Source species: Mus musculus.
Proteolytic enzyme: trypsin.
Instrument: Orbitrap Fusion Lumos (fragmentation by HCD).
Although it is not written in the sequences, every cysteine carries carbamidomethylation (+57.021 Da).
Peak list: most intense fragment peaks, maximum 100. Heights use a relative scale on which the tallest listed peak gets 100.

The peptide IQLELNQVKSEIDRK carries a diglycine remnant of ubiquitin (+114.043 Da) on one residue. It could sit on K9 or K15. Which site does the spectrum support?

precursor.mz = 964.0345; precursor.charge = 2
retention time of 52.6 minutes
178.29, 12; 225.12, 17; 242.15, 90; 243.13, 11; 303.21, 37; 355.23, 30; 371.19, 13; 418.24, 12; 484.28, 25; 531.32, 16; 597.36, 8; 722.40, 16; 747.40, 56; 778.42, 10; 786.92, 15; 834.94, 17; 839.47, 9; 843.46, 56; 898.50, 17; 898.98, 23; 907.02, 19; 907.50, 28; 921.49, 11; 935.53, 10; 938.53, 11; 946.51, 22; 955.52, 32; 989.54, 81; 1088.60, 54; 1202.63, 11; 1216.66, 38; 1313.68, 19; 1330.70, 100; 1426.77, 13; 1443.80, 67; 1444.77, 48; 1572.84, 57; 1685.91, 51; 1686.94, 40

The modification sits at K9, so the peptide is IQLELNQVK(gg)SEIDRK. The evidence from y2 at 303.21, y3 at 418.24 and y4 at 531.32 fits K9 and not K15.

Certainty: 99%
Matched peaks: 225.12 b2-NH3; 242.15 b2; 243.13 LE internal; 303.21 y2; 355.23 b3; 371.19 QLE internal; 418.24 y3; 484.28 b4; 531.32 y4; 597.36 b5; 722.40 y11 2+; 747.40 y6; 786.92 y12 2+; 834.94 y13-NH3 2+; 839.47 b7; 843.46 y13 2+; 898.50 y14-H2O 2+; 898.98 y14-NH3 2+; 907.50 y14 2+; 921.49 b8-NH3; 938.53 b8; 955.52 p-NH3 2+; 989.54 y7; 1088.60 y8; 1216.66 y9; 1313.68 y10-NH3; 1330.70 y10; 1426.77 y11-NH3; 1443.80 y11; 1572.84 y12; 1685.91 y13